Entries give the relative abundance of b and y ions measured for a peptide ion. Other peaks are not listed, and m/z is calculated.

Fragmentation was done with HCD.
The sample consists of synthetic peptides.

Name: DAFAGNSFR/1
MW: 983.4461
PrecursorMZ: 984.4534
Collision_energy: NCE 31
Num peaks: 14
175.119 25 y1
187.071 2 b2
322.187 7 y2
334.140 14 b3
405.177 6 b4
409.219 5 y3
462.198 3 b5
523.262 2 y4
576.241 3 b6
580.284 4 y5
651.321 3 y6
663.273 6 b7
798.389 4 y7
869.426 100 y8

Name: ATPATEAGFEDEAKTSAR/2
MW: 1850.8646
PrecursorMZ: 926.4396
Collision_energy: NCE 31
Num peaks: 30
173.092 7 b2
175.119 11 y1
246.156 3 y2
270.145 27 b3
333.188 7 y3
341.182 6 b4
434.236 13 y4
442.230 7 b5
562.331 7 y5
571.272 3 b6
577.278 3 y10²⁺
605.789 6 y11²⁺
633.368 13 y6
641.307 9 y12²⁺
642.309 4 b7
705.828 3 y13²⁺
756.352 20 y14²⁺
762.410 19 y7
791.871 6 y15²⁺
840.397 100 y16²⁺
877.437 15 y8
890.921 5 y17²⁺
1006.480 25 y9
1153.548 19 y10
1210.570 69 y11
1281.607 45 y12
1410.650 21 y13
1511.697 19 y14
1582.734 6 y15
1679.787 7 y16

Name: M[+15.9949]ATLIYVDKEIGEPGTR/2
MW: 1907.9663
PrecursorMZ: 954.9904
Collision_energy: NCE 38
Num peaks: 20
175.119 17 y1
219.080 84 b2
276.167 2 y2
320.127 36 b3
333.188 2 y3
430.241 100 y4
433.212 11 b4
546.296 4 b5
559.283 4 y5
616.305 25 y6
682.346 4 y12²⁺
729.389 37 y7
858.432 23 y8
986.527 75 y9
1101.553 45 y10
1200.622 36 y11
1363.685 72 y12
1476.769 27 y13
1589.853 7 y14
1690.901 5 y15

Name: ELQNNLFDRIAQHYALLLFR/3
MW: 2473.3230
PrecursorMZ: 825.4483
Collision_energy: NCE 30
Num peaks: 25
175.119 22 y1
243.134 15 b2
371.193 7 b3
435.271 9 y3
485.235 7 b4
516.803 35 y8²⁺
548.355 17 y4
661.440 22 y5
732.477 89 y6
750.944 52 y12²⁺
790.402 22 b13²⁺
808.457 41 y13²⁺
871.934 22 b14²⁺
881.991 76 y14²⁺
895.540 87 y7
907.453 9 b15²⁺
938.533 41 y15²⁺
995.555 57 y16²⁺
1032.599 39 y8
1052.576 100 y17²⁺
1116.605 52 y18²⁺
1130.559 7 b9
1160.657 9 y9
1314.680 7 b11
1442.739 20 b12

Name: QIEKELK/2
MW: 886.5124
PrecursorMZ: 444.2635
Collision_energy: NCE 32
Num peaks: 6
147.113 100 y1
242.150 16 b2
260.197 55 y2
517.334 32 y4
646.377 60 y5
741.414 15 b6

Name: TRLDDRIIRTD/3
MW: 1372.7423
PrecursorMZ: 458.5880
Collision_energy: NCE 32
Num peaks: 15
134.045 3 y1
235.092 3 y2
258.156 4 b2
379.201 6 b6²⁺
387.235 43 y6²⁺
391.194 4 y3
435.743 7 b7²⁺
444.749 100 y7²⁺
486.267 62 b4
492.285 4 b8²⁺
502.262 3 y8²⁺
504.278 12 y4
558.804 14 y9²⁺
601.294 11 b5
617.362 10 y5

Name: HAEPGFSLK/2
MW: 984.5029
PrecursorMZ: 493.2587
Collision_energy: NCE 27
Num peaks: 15
147.113 43 y1
209.103 100 b2
260.197 17 y2
338.146 41 b3
347.229 15 y3
363.664 7 b7²⁺
492.220 8 b5
494.297 3 y4
551.319 3 y5
639.289 14 b6
648.372 71 y6
726.321 24 b7
777.414 42 y7
839.405 15 b8
848.451 53 y8

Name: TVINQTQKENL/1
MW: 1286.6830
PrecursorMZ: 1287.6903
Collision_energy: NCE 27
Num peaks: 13
428.250 7 b4
503.282 29 y4
556.309 16 b5
631.341 24 y5
657.357 17 b6
732.389 30 y6
785.415 27 b7
860.447 8 y7
913.510 20 b8
974.490 31 y8
1042.553 100 b9
1087.574 22 y9
1156.596 55 b10

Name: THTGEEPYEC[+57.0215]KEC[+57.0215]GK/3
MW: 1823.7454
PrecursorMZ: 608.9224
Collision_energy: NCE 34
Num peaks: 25
147.113 15 y1
204.134 15 y2
239.114 100 b2
340.162 14 b3
364.165 30 y3
376.664 6 b7²⁺
391.170 17 y6²⁺
455.691 3 y7²⁺
493.208 27 y4
526.226 13 b5
537.223 8 y8²⁺
585.750 58 y9²⁺
621.302 18 y5
650.271 3 y10²⁺
655.268 49 b6
743.303 12 y12²⁺
752.321 5 b7
781.333 46 y6
793.827 32 y13²⁺
910.376 39 y7
915.384 5 b8
1044.427 4 b9
1073.439 18 y8
1170.492 43 y9
1299.534 4 y10

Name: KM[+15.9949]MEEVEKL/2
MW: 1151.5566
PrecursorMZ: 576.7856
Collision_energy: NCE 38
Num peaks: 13
132.102 15 y1
260.197 100 y2
276.138 20 b2
389.239 20 y3
407.178 10 b3
488.308 10 y4
617.350 10 y5
665.263 50 b5
746.393 5 y6
764.332 40 b6
877.434 15 y7
893.374 20 b7
1024.469 5 y8

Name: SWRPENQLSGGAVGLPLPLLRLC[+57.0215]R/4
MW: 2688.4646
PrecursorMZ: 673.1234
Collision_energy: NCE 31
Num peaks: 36
175.119 6 y1
274.119 8 b2
379.902 1 y9³⁺
385.683 7 b6²⁺
430.220 14 b3
448.234 1 y3
449.712 27 b7²⁺
464.281 4 y7²⁺
506.254 11 b8²⁺
520.823 2 y8²⁺
527.273 1 b4
549.770 8 b9²⁺
569.350 50 y9²⁺
578.281 2 b10²⁺
606.791 8 b11²⁺
625.892 10 y10²⁺
642.310 6 b12²⁺
654.403 96 y11²⁺
703.937 40 y12²⁺
720.355 2 b14²⁺
739.455 13 y13²⁺
767.966 21 y14²⁺
770.358 11 b6
796.477 54 y15²⁺
806.125 2 y22³⁺
839.993 100 y16²⁺
896.535 11 y17²⁺
898.417 32 b7
927.556 3 y7
1011.501 10 b8
1098.533 3 b9
1137.693 2 y9
1155.554 2 b10
1212.576 2 b11
1283.613 4 b12
1439.703 1 b14

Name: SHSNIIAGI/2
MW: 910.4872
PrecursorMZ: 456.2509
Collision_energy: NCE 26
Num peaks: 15
132.102 51 y1
189.123 94 y2
225.098 9 b2
260.160 35 y3
270.132 1 b5²⁺
312.130 3 b3
326.674 10 b6²⁺
362.193 8 b7²⁺
373.245 3 y4
390.704 2 b8²⁺
426.173 16 b4
539.257 100 b5
652.341 61 b6
723.378 44 b7
780.400 37 b8

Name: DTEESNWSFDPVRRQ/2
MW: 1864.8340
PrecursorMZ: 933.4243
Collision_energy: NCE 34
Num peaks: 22
147.076 1 y1
217.082 6 b2
303.178 8 y2
346.124 10 b3
475.167 9 b4
502.767 1 y8²⁺
562.199 5 b5
595.807 4 y9²⁺
652.828 2 y10²⁺
655.400 100 y5
676.242 4 b6
696.344 10 y11²⁺
760.866 7 y12²⁺
770.427 2 y6
825.387 2 y13²⁺
860.390 6 b14²⁺
862.321 7 b7
875.911 26 y14²⁺
949.353 2 b8
1004.527 2 y8
1190.607 1 y9
1211.449 2 b10